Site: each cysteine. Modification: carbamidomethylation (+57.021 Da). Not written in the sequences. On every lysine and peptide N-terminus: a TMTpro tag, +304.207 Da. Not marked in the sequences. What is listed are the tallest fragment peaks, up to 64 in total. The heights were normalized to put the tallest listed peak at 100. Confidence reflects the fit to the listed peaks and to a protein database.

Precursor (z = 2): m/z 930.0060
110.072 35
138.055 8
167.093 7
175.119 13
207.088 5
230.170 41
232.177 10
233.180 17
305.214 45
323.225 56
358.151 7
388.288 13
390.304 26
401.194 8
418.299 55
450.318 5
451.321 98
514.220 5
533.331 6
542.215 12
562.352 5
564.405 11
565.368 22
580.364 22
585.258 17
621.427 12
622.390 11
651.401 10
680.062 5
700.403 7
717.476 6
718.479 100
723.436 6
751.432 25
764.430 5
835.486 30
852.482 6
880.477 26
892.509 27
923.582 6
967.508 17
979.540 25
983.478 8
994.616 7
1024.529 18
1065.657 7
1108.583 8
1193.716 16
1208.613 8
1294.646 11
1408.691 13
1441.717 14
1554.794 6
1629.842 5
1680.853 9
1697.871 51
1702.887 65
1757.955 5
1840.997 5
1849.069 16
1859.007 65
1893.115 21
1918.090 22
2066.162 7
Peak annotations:
- y1, 451.321
- y2, 580.364
- y3, 651.401
- y5, 835.486
- y6, 892.509
- y7, 979.540
- y8, 1108.583
- y10, 1294.646
- y11, 1441.717
- b1, 418.299
- b2, 565.368
- b3, 622.390
- b4, 751.432
- b5, 880.477
- b6, 967.508
- b7, 1024.529
- b9, 1208.613
- b11, 1408.691
- y2-H2O, 562.352
- a1, 390.304
- a4, 723.436
- a5, 852.482
- precursor, 1859.007
- whole tag, 305.214
Matches: {"LFGQ(deam)ESGPSAEK": "confident"}
Error: +0.3 ppm | Intensity explained: 47% | Cleavages seen: 10 of 11 | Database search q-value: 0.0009 | Protein: FUN14 domain-containing protein 2 (FUNDC2, Q9BWH2) | Taxon: Homo sapiens | Precursor neutral mass: 1857.997 Da

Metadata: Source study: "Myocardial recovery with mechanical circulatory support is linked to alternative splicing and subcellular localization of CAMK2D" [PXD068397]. The biological source of the sample is Homo sapiens. Enzyme: trypsin. The experiment used Q Exactive HF-X as its mass spectrometer. Processing: isotope clusters collapsed and converted to charge 1; other peaks left as measured.